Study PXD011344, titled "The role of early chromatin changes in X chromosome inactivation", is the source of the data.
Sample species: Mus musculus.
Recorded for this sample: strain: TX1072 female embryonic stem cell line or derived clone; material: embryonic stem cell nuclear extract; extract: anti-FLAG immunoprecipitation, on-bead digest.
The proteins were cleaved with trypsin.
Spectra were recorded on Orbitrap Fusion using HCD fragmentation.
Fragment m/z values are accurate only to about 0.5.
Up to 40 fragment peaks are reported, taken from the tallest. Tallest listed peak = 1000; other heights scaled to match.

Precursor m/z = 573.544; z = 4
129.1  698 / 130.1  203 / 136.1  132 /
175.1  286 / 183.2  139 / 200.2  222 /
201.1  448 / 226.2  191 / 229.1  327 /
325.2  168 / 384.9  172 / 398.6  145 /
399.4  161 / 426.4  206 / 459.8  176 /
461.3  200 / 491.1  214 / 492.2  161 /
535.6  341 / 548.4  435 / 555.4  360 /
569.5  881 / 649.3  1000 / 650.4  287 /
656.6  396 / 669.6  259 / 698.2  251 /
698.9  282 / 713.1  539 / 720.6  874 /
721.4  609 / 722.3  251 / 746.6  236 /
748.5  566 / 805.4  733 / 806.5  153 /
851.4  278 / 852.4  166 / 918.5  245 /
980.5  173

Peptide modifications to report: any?
Modifications to report: none.

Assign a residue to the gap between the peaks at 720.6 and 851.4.
Subtraction gives 130.8, which matches the residue mass of methionine (M) (131.0).

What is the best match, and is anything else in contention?
KAPKEELASDLEEMATSSAKR
Probability: 0.99

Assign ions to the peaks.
{"175.1": "y1", "183.2": "b2-NH3", "200.2": "b2", "325.2": "y6^2", "426.4": "y8^2", "461.3": "y4", "535.6": "b10^2", "548.4": "y5", "555.4": "y10^2", "649.3": "y6", "650.4": "y6 13C", "656.6": "b12^2", "669.6": "y12^2", "698.2": "y19^3", "713.1": "y13^2", "720.6": "y7", "748.5": "y14^2", "805.4": "y15^2", "851.4": "y8", "852.4": "y8 13C", "980.5": "y9"}

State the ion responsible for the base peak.
The ion observed at m/z 649.3 is y6. It represents the last 6 residues (TSSAKR), charge 1+.

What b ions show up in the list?
b2, b10 and b12.

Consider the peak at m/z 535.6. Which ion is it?
The ion b10^2 gives the peak at m/z 535.6; it corresponds to the first 10 residues (KAPKEELASD), charge 2+.

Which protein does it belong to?
Nucleolar protein 56 (Nop56, Q9D6Z1), residues 505 to 525.